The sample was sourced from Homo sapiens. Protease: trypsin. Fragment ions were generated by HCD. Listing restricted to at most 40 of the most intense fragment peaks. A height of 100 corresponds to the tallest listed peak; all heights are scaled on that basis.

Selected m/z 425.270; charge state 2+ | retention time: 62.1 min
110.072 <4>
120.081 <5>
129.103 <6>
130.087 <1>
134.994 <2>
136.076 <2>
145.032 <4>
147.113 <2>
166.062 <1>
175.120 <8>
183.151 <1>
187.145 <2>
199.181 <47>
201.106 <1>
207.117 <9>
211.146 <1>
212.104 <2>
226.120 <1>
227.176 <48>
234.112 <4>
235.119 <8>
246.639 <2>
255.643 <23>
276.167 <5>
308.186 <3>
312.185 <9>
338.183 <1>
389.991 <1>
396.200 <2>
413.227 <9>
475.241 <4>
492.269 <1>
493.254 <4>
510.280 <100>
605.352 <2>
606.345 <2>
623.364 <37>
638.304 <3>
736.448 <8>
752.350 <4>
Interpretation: LLIPHTR
How sure: 0.50
Other candidates: LLLPHTR (prob. 0.50)
The sequence fits with Ile and with Leu.
Precursor neutral mass: 848.525 Da
Peak assignments (top candidate): 110.072 is immonium H, 175.120 is y1, 183.151 is internal IP-CO, 199.181 is a2, 211.146 is internal IP, 227.176 is b2, 235.119 is internal PH, 246.639 is y4-H2O^2, 255.643 is y4^2, 276.167 is y2, 312.185 is y5^2, 396.200 is y3-NH3, 413.227 is y3, 492.269 is y4-H2O, 493.254 is y4-NH3, 510.280 is y4, 605.352 is y5-H2O, 623.364 is y5, 736.448 is y6